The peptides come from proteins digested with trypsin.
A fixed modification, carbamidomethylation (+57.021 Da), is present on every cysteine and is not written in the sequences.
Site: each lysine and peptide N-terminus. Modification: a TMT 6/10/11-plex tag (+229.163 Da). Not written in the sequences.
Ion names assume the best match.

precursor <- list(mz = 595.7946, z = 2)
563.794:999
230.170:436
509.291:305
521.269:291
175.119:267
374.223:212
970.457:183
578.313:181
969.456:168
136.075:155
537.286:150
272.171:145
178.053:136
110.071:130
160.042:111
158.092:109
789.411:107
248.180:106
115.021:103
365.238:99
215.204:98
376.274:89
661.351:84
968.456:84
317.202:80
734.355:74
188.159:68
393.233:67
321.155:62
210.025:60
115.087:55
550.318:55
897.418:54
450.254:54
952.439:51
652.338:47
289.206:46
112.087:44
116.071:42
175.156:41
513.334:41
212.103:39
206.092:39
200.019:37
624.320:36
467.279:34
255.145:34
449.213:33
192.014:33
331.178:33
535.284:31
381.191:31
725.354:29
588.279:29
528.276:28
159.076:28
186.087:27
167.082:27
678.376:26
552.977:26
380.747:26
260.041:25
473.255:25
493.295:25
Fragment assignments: 112.09 immonium R-NH3, 136.08 immonium Y, 158.09 y1-NH3, 175.12 y1, 230.17 whole tag, 321.16 y2-NH3, 365.24 a1, 393.23 b1, 449.21 y3-NH3, 450.25 b2, 550.32 a3, 563.79 parent-CH4SO^2, 578.31 b3, 661.35 b4-CH4SO, 725.35 b4, 734.36 y6-CH4SO, 789.41 b5-CH4SO
Suggested sequence: YGQM(+15.99)QYR
Match confidence: 0.98
Other candidates: nothing close
Monoisotopic mass: 1189.5753 Da
Share of listed intensity explained: 45%
Cleavages seen: 5 of 6
Observed mass: 1189.575 Da
Stretches of unproven order: Q5-Y6